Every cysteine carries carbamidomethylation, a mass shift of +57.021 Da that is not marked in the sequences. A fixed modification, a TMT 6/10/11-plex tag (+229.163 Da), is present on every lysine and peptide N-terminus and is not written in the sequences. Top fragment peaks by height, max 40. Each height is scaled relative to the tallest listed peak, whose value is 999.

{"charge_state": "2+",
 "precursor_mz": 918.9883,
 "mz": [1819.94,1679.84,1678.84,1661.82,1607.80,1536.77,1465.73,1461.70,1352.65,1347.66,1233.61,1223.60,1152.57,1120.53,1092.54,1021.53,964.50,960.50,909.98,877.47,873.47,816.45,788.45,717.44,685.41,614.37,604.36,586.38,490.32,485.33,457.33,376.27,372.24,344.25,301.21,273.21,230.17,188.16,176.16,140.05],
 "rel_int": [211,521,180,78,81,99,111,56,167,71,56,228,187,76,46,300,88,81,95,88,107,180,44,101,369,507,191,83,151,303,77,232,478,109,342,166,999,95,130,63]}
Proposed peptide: AALEAMGSCLNNK
Confidence: 99%
Next best: none found
Calculated mass: 1835.9639 Da | Error: -1.0 ppm | Bond coverage: 12 of 12 | From protein: glycine hydroxymethyltransferase (NEMVEDRAFT_v1g184037, A7S060) | Location: 73-85 | Species: Nematostella vectensis | Precursor neutral mass: 1835.962 Da
Labelled peaks: 230.17 -> cleaved tag, 614.37 -> b_4, 372.24 -> b_2, 685.41 -> b_5, 301.21 -> b_1, 485.33 -> b_3, 1021.53 -> y_7, 376.27 -> y_1, 1223.60 -> y_9, 604.36 -> y_3, 1152.57 -> y_8, 816.45 -> b_6, 1352.65 -> y_10, 273.21 -> a_1, 490.32 -> y_2, 1465.73 -> y_11, 344.25 -> a_2, 873.47 -> b_7, 717.44 -> y_4, 1536.77 -> y_12, 909.98 -> parent-H2O++, 877.47 -> y_5, 964.50 -> y_6, 586.38 -> a_4, 960.50 -> b_8, 457.33 -> a_3, 1120.53 -> b_9, 1347.66 -> b_11, 1233.61 -> b_10, 1461.70 -> b_12, 1092.54 -> a_9, 788.45 -> a_6

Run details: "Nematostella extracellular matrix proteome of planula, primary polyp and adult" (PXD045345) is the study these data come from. Organism of origin: Nematostella vectensis. Protein cleavage by trypsin. The experiment used Q Exactive as its mass spectrometer.